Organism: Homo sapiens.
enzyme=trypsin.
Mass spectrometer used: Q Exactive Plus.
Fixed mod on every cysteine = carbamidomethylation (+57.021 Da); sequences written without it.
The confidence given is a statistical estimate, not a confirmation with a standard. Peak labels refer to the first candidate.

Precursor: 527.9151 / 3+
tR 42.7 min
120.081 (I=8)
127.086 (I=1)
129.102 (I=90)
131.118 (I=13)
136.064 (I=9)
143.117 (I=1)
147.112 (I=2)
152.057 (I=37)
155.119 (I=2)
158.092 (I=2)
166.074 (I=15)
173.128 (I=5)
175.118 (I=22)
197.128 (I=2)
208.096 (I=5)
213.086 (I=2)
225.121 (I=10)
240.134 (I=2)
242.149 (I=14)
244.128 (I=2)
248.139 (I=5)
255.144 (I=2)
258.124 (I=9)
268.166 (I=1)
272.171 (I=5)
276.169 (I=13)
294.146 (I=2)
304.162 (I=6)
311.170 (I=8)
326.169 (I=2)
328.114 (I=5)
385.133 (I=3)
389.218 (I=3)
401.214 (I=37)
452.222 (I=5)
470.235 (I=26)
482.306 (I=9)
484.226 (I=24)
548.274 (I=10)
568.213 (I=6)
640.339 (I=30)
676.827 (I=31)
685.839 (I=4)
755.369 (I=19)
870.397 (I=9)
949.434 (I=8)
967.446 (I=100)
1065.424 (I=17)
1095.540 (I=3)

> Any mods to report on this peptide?
Yes, specifically phosphorylation on S10.

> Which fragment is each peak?
imm(F) = 120.08, y1-NH3 = 158.09, y1 = 175.12, int(PD) = 213.09, b2-NH3 = 225.12, b2 = 242.15, int(FK) = 276.17, y2 = 304.16, int(PDD) = 328.11, int(PDDG) = 385.13, b3 = 389.22, y3 = 401.21, y4-H3PO4 = 470.24, y9-H3PO4^2 = 484.23, y10-H3PO4^2 = 548.27, y4 = 568.21, y6-H3PO4 = 640.34, y12-H3PO4^2 = 685.84, y7-H3PO4 = 755.37, y8-H3PO4 = 870.40, y9-H3PO4 = 967.45, y9 = 1065.42, y10-H3PO4 = 1095.54

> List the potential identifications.
IQFKPDDGIS[+79.9663]PER - confident, 99%

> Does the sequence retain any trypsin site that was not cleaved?
No missed cleavages.

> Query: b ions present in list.
b2 and b3.

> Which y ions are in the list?
y1, y2, y3, y4 and y9.